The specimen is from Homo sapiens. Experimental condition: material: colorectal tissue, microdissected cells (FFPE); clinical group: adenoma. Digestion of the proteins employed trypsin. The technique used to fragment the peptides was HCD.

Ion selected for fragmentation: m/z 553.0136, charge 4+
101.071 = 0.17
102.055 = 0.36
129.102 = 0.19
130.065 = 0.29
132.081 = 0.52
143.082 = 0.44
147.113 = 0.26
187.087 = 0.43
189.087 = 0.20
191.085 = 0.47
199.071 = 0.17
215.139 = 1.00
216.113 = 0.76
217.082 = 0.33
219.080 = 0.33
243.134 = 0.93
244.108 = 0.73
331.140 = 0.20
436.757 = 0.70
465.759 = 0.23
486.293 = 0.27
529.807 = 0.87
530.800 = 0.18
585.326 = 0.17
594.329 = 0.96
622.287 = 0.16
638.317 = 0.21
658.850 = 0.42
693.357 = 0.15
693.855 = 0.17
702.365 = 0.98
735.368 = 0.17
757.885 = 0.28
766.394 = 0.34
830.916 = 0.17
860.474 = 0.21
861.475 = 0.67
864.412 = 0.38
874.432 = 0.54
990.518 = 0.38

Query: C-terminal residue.
Lysine, written K.

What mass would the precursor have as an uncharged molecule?
The calculation (m/z − 1.00728) × 4 returns 2208.025 Da.

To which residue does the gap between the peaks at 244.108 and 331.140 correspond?
That is a gap of 87.032, so it matches serine (S) (residue mass 87.032).

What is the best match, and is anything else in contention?
GWSMSEQSEESVGGRVAERK (almost certain, 99%)

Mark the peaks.
702.365 y13++; 594.329 y11++; 529.807 y10++; 216.113 a2; 244.108 b2; 436.757 y8++; 874.432 y16++; 191.085 internal SM-CO; 658.850 y12++; 102.055 Imm-E; 766.394 y14++; 217.082 internal SE; 219.080 internal SM; 757.885 y14-NH3++; 486.293 y9++; 147.113 y1; 189.087 internal SE-CO; 331.140 b3; 129.102 y1-H2O; 830.916 y15++; 693.855 y13-NH3++; 199.071 internal SE-H2O; 101.071 Imm-Q; 693.357 y13-H2O++

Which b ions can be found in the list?
b2 and b3.